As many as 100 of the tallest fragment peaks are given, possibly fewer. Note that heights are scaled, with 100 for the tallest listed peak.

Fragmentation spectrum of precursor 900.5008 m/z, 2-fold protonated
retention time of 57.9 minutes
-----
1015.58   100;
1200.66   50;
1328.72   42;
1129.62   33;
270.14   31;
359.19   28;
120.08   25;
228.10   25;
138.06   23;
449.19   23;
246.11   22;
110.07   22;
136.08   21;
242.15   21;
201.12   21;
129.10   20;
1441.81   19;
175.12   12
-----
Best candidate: ISSALQANPSLTELSLR, fairly confident
Formula: C77H134N22O27; Precursor mass error: +4.5 ppm; Share of listed intensity explained: 75%; Cleavages seen: 7 of 16; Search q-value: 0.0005; Protein match: Ribonuclease inhibitor (RNH1, A0A3Q2GW51); Protein positions: 270-286; Cleavage: one end was not made by the enzyme; Stretches of unproven order: I1-S2, S3-A4, P9-L16
Marked peaks:
1015.58 y9
1200.66 y11
1328.72 y12
1129.62 y10
270.14 b3-H2O
359.19 b4
228.10 internal SSA-H2O
246.11 internal SSA
242.15 internal LQ
201.12 b2
1441.81 y13
175.12 y1

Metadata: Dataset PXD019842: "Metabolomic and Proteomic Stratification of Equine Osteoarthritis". Sample organism: Equus caballus. Sample details: material: synovial fluid; extract: ProteoMiner depleted. The peptides result from digestion with trypsin. Instrument of acquisition: Q Exactive.